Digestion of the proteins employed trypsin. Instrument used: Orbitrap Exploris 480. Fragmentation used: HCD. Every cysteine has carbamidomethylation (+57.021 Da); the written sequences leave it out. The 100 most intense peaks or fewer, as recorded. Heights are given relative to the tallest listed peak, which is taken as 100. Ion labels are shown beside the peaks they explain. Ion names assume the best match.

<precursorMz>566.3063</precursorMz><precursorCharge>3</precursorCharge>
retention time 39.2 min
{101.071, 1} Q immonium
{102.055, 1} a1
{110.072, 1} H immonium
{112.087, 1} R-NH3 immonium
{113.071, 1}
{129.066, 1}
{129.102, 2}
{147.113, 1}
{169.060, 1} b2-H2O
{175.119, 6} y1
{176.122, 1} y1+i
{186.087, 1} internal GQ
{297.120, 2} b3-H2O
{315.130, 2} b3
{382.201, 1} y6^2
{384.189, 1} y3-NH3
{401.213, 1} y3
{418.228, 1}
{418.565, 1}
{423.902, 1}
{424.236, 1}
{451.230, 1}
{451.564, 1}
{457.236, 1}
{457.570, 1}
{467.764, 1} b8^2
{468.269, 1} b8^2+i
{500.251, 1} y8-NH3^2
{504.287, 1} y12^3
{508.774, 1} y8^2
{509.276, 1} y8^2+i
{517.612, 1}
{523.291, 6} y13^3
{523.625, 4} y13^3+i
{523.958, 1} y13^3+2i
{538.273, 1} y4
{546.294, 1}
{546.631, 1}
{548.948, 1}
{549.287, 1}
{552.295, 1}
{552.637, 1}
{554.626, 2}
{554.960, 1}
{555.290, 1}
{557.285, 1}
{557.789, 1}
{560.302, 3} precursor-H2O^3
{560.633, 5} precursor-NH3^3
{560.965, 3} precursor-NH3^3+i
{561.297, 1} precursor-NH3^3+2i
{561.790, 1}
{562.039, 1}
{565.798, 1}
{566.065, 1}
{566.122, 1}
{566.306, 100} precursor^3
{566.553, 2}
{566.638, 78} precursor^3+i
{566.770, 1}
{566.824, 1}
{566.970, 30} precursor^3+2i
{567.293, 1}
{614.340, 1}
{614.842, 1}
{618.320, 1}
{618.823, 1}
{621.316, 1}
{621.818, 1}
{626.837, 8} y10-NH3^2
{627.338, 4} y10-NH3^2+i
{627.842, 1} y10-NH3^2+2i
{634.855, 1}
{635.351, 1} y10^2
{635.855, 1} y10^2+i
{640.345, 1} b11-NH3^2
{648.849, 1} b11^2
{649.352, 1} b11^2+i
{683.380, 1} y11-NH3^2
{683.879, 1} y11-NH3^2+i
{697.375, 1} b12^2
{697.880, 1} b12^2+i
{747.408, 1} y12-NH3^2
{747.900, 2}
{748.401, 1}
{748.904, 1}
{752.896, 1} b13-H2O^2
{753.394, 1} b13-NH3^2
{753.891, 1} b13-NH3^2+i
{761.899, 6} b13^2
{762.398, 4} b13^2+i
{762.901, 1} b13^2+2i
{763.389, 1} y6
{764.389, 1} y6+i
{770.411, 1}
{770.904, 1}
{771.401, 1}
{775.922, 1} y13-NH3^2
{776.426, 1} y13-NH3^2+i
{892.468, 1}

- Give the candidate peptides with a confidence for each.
    EGQIPRPRPQHPER: 0.99